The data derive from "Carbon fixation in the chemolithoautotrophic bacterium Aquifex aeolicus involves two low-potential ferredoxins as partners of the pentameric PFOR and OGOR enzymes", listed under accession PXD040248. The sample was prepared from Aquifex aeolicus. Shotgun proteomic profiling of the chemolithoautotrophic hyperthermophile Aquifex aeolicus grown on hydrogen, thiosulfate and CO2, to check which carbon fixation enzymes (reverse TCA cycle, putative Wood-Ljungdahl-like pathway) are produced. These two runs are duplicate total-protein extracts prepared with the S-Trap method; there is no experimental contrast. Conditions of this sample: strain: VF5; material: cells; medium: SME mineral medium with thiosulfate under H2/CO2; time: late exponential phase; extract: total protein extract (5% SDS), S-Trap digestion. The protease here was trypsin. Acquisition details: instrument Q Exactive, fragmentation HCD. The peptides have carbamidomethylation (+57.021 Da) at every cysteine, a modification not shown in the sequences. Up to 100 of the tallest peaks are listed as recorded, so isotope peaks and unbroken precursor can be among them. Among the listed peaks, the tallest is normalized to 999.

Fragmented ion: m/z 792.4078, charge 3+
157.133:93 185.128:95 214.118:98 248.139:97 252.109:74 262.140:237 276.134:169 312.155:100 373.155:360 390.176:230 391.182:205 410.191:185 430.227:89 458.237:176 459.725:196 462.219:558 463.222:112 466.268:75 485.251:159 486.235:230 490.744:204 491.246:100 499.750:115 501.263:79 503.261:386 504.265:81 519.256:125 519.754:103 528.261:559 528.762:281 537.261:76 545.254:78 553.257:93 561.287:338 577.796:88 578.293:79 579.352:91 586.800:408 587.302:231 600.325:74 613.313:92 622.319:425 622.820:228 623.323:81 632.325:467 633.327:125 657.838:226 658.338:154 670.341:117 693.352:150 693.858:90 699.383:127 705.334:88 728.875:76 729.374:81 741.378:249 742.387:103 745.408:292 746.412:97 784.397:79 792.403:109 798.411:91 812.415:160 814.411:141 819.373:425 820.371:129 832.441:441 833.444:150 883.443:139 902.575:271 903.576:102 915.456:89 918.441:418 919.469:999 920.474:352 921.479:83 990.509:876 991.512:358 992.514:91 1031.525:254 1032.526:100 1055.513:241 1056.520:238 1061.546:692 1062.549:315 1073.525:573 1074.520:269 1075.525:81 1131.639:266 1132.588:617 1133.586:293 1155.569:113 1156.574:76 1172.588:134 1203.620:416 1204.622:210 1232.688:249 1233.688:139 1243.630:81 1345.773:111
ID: QFNLPVDTTGVAAAASSLAVAEDK
Est. probability: 0.99
Could also be: none in contention
Precursor mass error: -0.0 ppm
Intensity explained: 57%
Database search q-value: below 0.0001
Source protein: Bacteriocin (aq_1760, O67639)
Protein positions: 106-129
Species: Aquifex aeolicus
Order not fixed by the main ion series: Q1-F2, P5-V6, T9-G10, A21-E22, D23-K24
Fragment assignments: 262.14: y2 | 462.22: y4 | 561.29: y5 | 632.33: y6 | 745.41: y7 | 832.44: y8 | 919.47: y9 | 990.51: y10 | 1061.55: y11 | 1132.59: y12 | 1203.62: y13 | 276.13: b2 | 390.18: b3 | 503.26: b4 | 699.38: b6 | 814.41: b7 | 915.46: b8 | 1073.53: b10 | 1172.59: b11 | 1243.63: b12 | 485.25: b4-H2O | 486.24: b4-NH3 | 1055.51: b10-H2O | 1155.57: b11-NH3 | 248.14: a2 | 792.40: p+++ | 157.13: internal-LA-CO | 185.13: internal-LA | 214.12: internal-AAA | 312.16: internal-PVD | 463.22: y4 isotope | 504.27: b4 isotope | 633.33: y6 isotope | 746.41: y7 isotope | 833.44: y8 isotope | 920.47: y9 isotope | 921.48: y9 2nd isotope | 991.51: y10 isotope | 992.51: y10 2nd isotope | 1056.52: b10-H2O isotope | 1062.55: y11 isotope | 1074.52: b10 isotope | 1075.53: b10 2nd isotope | 1133.59: y12 isotope | 1156.57: b11-NH3 isotope | 1204.62: y13 isotope
Probably mixed in: NHPEINNVLLTGGDPLILATFK, 3+, precursor 792.77. Ions: 252.11: b2 | 466.27: y4 | 579.35: y5 | 705.33: b6 | 819.37: b7 | 902.58: y8 | 918.44: b8 | 1031.53: b9 | 1131.64: y11 | 1232.69: y12 | 1345.77: y13